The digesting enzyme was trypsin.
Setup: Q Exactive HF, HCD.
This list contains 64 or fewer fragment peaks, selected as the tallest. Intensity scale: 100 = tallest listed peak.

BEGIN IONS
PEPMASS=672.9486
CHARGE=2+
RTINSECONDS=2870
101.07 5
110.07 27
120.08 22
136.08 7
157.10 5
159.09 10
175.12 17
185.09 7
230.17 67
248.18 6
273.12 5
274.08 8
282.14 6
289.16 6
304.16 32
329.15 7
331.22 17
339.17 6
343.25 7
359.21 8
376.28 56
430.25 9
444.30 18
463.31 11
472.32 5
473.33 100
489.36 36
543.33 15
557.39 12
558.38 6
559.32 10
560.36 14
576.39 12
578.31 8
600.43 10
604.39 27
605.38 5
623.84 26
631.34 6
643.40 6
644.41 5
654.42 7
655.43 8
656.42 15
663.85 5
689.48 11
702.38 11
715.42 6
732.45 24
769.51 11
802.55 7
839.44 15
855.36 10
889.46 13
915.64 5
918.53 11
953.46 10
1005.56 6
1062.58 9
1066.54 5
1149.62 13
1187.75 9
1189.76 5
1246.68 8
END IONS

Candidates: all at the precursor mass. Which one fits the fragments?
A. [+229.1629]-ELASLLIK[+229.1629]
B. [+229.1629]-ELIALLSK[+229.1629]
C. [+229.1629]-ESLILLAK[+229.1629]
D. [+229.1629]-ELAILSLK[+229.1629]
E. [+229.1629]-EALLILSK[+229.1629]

Answer: E

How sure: 99%
Fragment assignments: 376.28 y1+ | 463.31 y2+ | 576.39 y3+ | 689.48 y4+ | 802.55 y5+ | 915.64 y6+ | 359.21 b1+ | 430.25 b2+ | 543.33 b3+ | 656.42 b4+ | 769.51 b5+ | 558.38 y3-H2O+ | 331.22 a1+ | 230.17 whole tag